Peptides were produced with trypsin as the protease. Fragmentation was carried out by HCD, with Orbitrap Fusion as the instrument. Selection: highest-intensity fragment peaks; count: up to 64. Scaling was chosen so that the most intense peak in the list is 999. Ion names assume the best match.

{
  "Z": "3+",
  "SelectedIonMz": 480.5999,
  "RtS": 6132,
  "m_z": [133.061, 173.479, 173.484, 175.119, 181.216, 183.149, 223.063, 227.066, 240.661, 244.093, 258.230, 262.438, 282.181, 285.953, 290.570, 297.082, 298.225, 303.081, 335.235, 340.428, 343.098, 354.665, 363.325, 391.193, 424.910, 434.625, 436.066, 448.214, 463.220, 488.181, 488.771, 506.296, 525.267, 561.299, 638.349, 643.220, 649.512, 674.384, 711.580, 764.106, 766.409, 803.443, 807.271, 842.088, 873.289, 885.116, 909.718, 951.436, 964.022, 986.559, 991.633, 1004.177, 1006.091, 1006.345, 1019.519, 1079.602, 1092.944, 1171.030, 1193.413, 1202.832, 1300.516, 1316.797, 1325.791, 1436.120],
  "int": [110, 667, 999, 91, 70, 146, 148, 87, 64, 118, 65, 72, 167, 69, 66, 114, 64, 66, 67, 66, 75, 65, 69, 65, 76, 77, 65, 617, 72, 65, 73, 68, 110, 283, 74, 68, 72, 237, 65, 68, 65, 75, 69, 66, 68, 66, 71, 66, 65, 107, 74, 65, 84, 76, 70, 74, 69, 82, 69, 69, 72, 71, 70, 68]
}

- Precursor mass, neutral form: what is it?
  1438.778 Da = 3 × (m/z − 1.00728).

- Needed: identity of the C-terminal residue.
  R, that is, arginine.

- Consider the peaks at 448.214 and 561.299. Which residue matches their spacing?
  Here the gap is 113.085, a match for leucine or isoleucine (L/I) with its residue mass of 113.084.

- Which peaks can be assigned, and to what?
  - 175.119: y1 +R
- 391.193: y3 +SE
- 448.214: y4 +G
- 561.299: y5 +L
- 674.384: y6 +L
- 986.559: y9 +ALQ
- 244.093: b2 +DQ
- 525.267: b5 +PIA
- 638.349: b6 +L
- 766.409: b7 +Q
- 227.066: b2-17
- 282.181: int PIA

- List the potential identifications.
  DQPIALQLLGSER
Certainty: confident